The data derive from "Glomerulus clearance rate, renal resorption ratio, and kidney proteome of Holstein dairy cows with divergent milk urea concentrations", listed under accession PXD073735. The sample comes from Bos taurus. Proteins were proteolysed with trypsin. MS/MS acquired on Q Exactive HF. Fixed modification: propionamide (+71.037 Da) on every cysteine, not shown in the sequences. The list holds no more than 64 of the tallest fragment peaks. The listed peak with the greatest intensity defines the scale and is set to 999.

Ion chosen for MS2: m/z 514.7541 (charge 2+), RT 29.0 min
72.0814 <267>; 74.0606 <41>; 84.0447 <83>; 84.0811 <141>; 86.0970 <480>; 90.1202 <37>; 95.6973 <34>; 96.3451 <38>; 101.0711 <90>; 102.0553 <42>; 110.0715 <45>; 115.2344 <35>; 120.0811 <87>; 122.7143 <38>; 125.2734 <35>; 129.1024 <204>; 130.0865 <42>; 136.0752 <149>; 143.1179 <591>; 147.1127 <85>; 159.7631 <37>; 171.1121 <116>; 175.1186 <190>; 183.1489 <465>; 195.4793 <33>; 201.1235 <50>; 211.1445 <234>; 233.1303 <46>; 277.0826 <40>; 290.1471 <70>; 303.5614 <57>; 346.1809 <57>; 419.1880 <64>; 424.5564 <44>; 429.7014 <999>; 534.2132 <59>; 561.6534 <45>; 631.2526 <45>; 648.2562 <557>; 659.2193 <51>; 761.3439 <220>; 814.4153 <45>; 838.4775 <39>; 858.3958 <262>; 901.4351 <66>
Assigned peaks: 175.1186 y1 +R, 290.1471 y2 +D, 419.1880 y3 +E, 534.2132 y4 +D, 648.2562 y5 +N, 761.3439 y6 +L, 858.3958 y7 +P, 429.7014 y7^2+, 171.1121 b2 +GI, 143.1179 a2, 183.1489 internal-IP-CO, 211.1445 internal-IP, 84.0447 Imm-E-H2O, 86.0970 Imm-L/I, 102.0553 Imm-E
Rank 1: GIPLNDEDR 99%
Molecular formula: C42H69N13O17
Calculated mass: 1027.4934 Da
Cleavages seen: 7 of 8
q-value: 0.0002
Measured neutral mass: 1027.494 Da
Residues whose order the peaks leave open: G1-I2